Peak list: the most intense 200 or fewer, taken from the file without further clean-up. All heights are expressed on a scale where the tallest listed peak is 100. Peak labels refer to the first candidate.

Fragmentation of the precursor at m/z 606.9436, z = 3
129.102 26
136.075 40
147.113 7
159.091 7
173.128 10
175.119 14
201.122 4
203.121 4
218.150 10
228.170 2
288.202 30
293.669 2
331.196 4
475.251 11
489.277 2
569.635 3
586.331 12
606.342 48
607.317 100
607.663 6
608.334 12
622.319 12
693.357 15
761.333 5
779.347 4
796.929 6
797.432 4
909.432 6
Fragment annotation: 147.113 is y1 +K, 218.150 is y2 +A, 475.251 is y5 +AAD, 622.319 is y6 +F, 693.357 is y7 +A, 909.432 is y9 +SE, 779.347 is b7, 129.102 is y1-H2O, 201.122 is y2-NH3, 761.333 is b7-H2O
Ranked matches:
1. EAMRGFSMSEAFAADAK, probability 90%
Chemical formula: C77H119N21O26S2 | Backbone bonds with an ion: 7 of 16 | Protein: Glucose-6-phosphate isomerase 1 (pgi1, Q88LW9) | Location: 24-40 | Taxon: Pseudomonas putida

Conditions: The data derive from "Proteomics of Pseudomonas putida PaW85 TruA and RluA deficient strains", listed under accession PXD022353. Species of origin: Pseudomonas putida KT2440. Conditions of this sample: strain: PaW85 (KT2440 isogenic); material: whole cells; genotype: wild type; medium: M9 glucose + casamino acids; time: mid-log phase. Enzyme: trypsin. MS/MS acquired on LTQ Orbitrap XL.